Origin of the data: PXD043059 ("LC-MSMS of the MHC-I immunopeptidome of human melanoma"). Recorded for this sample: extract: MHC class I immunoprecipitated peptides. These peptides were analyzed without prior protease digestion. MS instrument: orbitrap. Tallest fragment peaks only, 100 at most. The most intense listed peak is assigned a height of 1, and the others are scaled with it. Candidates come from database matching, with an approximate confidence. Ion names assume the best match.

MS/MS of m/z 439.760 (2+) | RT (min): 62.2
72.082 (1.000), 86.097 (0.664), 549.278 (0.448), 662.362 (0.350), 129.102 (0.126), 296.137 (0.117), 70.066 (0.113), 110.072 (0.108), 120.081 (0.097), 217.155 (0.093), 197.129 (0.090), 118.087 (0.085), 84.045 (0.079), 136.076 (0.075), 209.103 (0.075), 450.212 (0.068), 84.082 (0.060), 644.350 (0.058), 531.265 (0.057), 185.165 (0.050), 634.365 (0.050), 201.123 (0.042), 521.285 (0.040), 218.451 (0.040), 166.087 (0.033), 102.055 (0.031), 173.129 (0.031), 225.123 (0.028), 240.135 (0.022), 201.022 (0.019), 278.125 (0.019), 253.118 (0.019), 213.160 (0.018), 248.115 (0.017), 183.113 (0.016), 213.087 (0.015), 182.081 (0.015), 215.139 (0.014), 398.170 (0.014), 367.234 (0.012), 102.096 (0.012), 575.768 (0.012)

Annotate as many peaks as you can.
{"118.09": "y(1) +V", "217.16": "y(2) +V", "209.10": "b(2) +HA", "296.14": "b(3) +S", "450.21": "b(5) +PG", "549.28": "b(6) +V", "662.36": "b(7) +L", "278.13": "b(3)-H2O", "531.27": "b(6)-H2O", "644.35": "b(7)-H2O", "521.29": "a(6)", "634.37": "a(7)", "185.17": "int VL-CO", "213.16": "int VL", "367.23": "int PGVL", "70.07": "imm(P)", "72.08": "imm(V)", "86.10": "imm(L/I)", "110.07": "imm(H)"}

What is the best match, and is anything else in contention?
HASPGVLVV (prob. 99%)